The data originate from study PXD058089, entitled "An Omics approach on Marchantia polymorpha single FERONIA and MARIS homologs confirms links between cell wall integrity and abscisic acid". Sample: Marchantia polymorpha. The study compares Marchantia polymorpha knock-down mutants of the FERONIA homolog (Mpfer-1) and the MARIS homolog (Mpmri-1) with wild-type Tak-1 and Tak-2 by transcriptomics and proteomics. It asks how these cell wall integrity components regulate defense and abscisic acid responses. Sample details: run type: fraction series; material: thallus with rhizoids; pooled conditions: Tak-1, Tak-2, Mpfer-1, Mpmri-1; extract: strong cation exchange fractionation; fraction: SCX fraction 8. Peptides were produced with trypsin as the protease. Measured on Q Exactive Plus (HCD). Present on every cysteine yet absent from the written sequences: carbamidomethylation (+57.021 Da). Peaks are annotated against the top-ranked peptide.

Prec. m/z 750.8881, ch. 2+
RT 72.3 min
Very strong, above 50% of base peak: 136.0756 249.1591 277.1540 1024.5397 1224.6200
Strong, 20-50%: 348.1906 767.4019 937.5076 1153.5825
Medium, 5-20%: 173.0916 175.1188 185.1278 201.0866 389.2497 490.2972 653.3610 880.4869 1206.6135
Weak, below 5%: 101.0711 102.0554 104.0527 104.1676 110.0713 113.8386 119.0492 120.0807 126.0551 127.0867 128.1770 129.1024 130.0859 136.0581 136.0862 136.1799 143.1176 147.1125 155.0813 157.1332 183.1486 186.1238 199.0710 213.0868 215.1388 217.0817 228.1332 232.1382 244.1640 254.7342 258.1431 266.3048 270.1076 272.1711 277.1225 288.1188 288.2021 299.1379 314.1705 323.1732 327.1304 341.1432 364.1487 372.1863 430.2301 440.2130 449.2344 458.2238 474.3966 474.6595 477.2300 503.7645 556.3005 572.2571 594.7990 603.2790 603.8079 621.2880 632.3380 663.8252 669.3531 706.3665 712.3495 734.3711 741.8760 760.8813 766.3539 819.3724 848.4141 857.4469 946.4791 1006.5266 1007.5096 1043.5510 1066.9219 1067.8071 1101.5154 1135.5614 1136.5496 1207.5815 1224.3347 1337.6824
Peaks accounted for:
ion	m/z
y1 +R	175.12
y2 +I	288.20
y3 +T	389.25
y4 +T	490.30
y5 +Y	653.36
y6 +N	767.40
y7 +L	880.49
y8 +G	937.51
y9 +S	1024.54
y10 +E	1153.58
y11 +A	1224.62
y12^2 +L	669.35
b2 +YL	277.15
b3 +A	348.19
b4 +E	477.23
b6 +SG	621.29
b7 +L	734.37
b8 +N	848.41
y9-18	1006.53
y9-17	1007.51
y9-18^2	503.76
y10-18	1135.56
y10-17	1136.55
y11-18	1206.61
y11-17	1207.58
y11-18^2	603.81
b6-18	603.28
a2	249.16
parent-18^2	741.88
int(LA-28)	157.13
int(AE-28)	173.09
int(LA)	185.13
int(ES-18)	199.07
int(AE)	201.09
int(TI)	215.14
int(ES)	217.08
int(LN)	228.13
int(SGL)	258.14
int(AES-18)	270.11
int(AES)	288.12
int(LAE)	314.17
int(SGLN)	372.19
immonium E	102.06
immonium Y	136.08
Peptide matches:
  YLAESGLNYTTIR	0.99
Precursor mass error: -0.2 ppm
Matched intensity: 86%
Bond coverage: 12 of 12
Neutral mass: 1499.762 Da